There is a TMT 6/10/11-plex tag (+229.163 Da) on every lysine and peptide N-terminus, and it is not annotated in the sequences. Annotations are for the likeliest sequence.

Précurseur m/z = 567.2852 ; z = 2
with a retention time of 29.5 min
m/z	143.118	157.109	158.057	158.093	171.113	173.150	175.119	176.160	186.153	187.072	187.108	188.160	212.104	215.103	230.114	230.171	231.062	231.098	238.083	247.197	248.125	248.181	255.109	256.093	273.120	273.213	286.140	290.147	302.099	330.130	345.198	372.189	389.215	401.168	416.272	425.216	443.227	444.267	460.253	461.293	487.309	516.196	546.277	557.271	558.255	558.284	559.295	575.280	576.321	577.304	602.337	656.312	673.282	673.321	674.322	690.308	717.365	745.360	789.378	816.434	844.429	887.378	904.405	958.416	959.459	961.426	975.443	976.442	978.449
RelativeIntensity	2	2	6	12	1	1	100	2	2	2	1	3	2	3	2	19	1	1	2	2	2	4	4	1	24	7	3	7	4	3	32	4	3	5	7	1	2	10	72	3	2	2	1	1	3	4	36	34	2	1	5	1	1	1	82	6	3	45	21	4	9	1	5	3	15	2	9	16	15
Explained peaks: 175.119: y1 | 674.322: b4 | 460.253: y4 | 745.360: b5 | 559.295: b3 | 575.280: y5 | 345.198: b1 | 273.120: y2-NH3 | 789.378: y7 | 230.171: whole tag | 959.459: b7 | 158.093: y1-NH3 | 444.267: b2 | 844.429: b6 | 290.147: y2 | 416.272: a2 | 690.308: y6 | 401.168: internal VDDA | 372.189: y3-NH3 | 558.284: precursor-H2O 2+ | 302.099: internal DDA | 816.434: a6 | 215.103: internal VD | 717.365: a5 | 389.215: y3 | 330.130: internal VDD | 286.140: internal DAV | 558.255: y5-NH3 | 443.227: y4-NH3 | 157.109: y1-H2O | 187.072: internal DA | 143.118: internal AV-CO | 231.062: internal DD | 673.282: y6-NH3 | 187.108: internal VD-CO | 171.113: internal AV | 656.312: b4-H2O | 557.271: y5-H2O
Sequence: DVDDAVDR (99%)
Precursor error: -0.4 ppm | Protein match: LD30995p (Dmel\CG10098, Q9VI64) | Position in protein: 120-127 | Order taken from the database: none

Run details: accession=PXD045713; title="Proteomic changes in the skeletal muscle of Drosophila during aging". The sample was taken from Drosophila melanogaster. Experimental condition: run type: fraction series; strain: w1118; material: thorax (skeletal muscle), male; mixed conditions: age 1 week and 8 weeks; fraction: 11. Proteins were digested with trypsin. Recorded with HCD fragmentation (instrument: Orbitrap Fusion).